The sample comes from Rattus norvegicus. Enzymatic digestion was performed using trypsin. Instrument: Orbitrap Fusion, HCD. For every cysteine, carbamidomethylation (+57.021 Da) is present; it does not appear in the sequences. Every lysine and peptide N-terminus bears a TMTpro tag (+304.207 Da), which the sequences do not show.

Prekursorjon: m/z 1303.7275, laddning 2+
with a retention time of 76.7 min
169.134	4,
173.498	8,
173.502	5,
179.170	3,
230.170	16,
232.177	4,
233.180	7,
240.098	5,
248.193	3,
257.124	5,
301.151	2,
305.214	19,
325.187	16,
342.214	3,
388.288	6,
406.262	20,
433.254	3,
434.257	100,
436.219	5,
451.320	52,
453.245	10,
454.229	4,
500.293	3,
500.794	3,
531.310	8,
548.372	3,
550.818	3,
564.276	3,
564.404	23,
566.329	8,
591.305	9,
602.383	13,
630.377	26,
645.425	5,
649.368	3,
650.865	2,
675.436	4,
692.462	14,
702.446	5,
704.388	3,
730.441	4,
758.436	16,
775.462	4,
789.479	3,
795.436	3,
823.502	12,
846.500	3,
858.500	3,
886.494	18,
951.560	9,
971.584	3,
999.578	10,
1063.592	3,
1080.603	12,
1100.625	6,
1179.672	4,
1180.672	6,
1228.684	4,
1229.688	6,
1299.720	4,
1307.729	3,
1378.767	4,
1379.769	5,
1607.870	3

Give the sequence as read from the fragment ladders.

The precursor is at m/z 1303.7275, its charge is 2+, and its neutral mass is 2605.440 Da.

Reading from the C-terminal end, the y series starts at water plus a proton (19.018):
y1 451.320: +432.302 = K(+304.21)
y2 564.404: +113.084 = L/I
y3 692.462: +128.058 = Q
y4 823.502: +131.040 = M
y5 951.560: +128.058 = Q
y6 1080.603: +129.043 = E
y7 1179.672: +99.069 = V
y8 1307.729: +128.057 = Q
y9 1378.767: +71.038 = A
y11 1607.870: +229.103 = possibly Q + T
Difference between MH+ and the last y ion: 998.58 = a gap, left open

b ions: N-terminus first, starting mass one proton (1.007):
b1 434.257: +433.250 = E with the terminal +304.21
b2 531.310: +97.053 = P
b3 630.377: +99.067 = V
b4 758.436: +128.059 = Q
b5 886.494: +128.058 = Q
b6 999.578: +113.084 = L/I
b7 1100.625: +101.047 = T
b8 1228.684: +128.059 = Q
b9 1299.720: +71.036 = A

Peptide matched to the spectrum: EPVQQLTQAQVEQMQLK, computed mass 2605.439 Da. The mass differences alone cannot distinguish L from I.

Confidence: 99%
Assignments:
451.320  y1
564.404  y2
692.462  y3
823.502  y4
951.560  y5
1080.603  y6
1179.672  y7
1307.729  y8
1378.767  y9
1607.870  y11
434.257  b1
531.310  b2
630.377  b3
758.436  b4
886.494  b5
999.578  b6
1100.625  b7
1228.684  b8
1299.720  b9
675.436  y3-NH3
795.436  y11-H2O²⁺
406.262  a1
602.383  a3
730.441  a4
858.500  a5
971.584  a6
257.124  int. QQ
301.151  int. TQA
325.187  int. PVQ
453.245  int. PVQQ
566.329  int. PVQQL
305.214  whole tag
1180.672  y7 isotope
1229.688  b8 isotope
1379.769  y9 isotope